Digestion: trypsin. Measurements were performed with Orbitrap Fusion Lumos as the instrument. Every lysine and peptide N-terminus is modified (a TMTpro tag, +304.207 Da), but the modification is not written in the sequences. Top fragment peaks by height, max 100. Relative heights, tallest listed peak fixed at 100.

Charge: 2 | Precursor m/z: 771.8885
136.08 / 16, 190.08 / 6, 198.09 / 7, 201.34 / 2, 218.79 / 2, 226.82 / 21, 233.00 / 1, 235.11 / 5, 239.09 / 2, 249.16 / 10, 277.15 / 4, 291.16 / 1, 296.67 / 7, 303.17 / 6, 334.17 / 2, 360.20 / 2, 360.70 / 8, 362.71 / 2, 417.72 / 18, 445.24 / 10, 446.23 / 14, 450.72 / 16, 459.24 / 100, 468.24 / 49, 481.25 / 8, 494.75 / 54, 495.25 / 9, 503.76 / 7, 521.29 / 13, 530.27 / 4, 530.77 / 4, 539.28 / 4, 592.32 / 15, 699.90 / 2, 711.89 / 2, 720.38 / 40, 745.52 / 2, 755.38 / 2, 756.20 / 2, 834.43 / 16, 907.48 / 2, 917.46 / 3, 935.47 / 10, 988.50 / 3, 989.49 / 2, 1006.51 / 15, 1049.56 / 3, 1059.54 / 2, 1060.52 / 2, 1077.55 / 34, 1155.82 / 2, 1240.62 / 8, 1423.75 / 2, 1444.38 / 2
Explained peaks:
mz,ion
190.08,y2+
303.17,y3+
521.29,b2+
592.32,b3+
720.38,b4+
834.43,b5+
935.47,b6+
1006.51,b7+
1077.55,b8+
1240.62,b9+
917.46,b6-H2O+
988.50,b7-H2O+
989.49,b7-NH3+
1059.54,b8-H2O+
1060.52,b8-NH3+
907.48,a6+
1049.56,a8+
334.17,internal YIG
136.08,immonium Y
Leading candidate: TDAQNTAAYIGN (very strong, 99%)
Molecular formula: C59[13C]7H104N16[15N]2O24 | Calculated mass: 1541.7646 Da | Error: -1.4 ppm | Cleavages seen: 9 of 11 | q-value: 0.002 | Neutral mass: 1541.762 Da